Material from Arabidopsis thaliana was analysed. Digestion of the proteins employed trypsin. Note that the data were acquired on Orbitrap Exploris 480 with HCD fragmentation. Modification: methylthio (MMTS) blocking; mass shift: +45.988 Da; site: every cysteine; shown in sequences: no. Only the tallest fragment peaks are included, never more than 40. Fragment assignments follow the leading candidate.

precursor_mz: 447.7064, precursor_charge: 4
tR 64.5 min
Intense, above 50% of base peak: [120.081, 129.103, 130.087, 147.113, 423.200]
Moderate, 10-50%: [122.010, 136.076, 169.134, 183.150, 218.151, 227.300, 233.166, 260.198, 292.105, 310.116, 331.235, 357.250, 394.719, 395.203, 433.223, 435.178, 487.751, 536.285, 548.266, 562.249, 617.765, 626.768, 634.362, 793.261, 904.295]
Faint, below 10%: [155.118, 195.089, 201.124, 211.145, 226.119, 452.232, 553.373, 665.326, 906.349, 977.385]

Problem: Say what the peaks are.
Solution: 147.113 (y1+) | 218.151 (y2+) | 331.235 (y3+) | 394.719 (y7++) | 452.232 (y8++) | 487.751 (y9++) | 562.249 (y10++) | 626.768 (y11++) | 195.089 (b2+) | 310.116 (b3+) | 423.200 (b4+) | 536.285 (b5+) | 665.326 (b6+) | 129.103 (y1-H2O+) | 130.087 (y1-NH3+) | 201.124 (y2-NH3+) | 617.765 (y11-H2O++) | 292.105 (b3-H2O+) | 395.203 (a4+)

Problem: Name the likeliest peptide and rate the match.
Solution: HGDLLECADDRADLAK, 0.99